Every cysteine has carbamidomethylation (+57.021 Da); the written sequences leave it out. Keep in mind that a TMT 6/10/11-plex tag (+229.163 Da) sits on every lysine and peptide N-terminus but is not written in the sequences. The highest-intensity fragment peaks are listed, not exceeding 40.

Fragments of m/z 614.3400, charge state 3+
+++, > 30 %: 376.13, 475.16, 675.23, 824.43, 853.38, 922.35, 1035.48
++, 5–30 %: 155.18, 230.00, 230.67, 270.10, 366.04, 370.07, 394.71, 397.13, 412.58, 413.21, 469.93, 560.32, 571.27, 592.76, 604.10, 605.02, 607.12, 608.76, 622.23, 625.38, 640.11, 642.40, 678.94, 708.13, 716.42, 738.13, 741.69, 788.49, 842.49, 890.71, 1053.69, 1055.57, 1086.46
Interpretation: S[+79.9663]LDLDSIIAEVK [very strong]
Modified residues: phosphorylation on S1
Chemical formula: C73[13C]8H140N15[15N]2O28P
Calculated monoisotopic mass: 1840.0000 Da
Precursor mass error: -1.0 ppm
Explained intensity: 49%
Backbone bonds with an ion: 9 of 11
Source protein: Keratin, type II cytoskeletal 1 (KRT1, P04264)
Position in protein: 344-355
Peak identities:
376.13 y1
394.71 y5++
397.13 b1
475.16 y2
604.10 y3
607.12 b3-H2O
608.76 y9++
640.11 b4-H3PO4
675.23 y4
738.13 b4
788.49 y5
853.38 b5
922.35 b6-H2O
1086.46 y8-NH3

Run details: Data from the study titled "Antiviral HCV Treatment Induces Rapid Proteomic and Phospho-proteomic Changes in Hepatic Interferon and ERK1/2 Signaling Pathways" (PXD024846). The sample originates from Homo sapiens. Sample conditions: material: liver biopsy; clinical group: chronic hepatitis C virus infection; treatment: before and after direct-acting antiviral therapy mixed in TMT plex. The mass spectrometer used for acquisition was Orbitrap Fusion. Expect fragment mass errors of up to 0.5 m/z.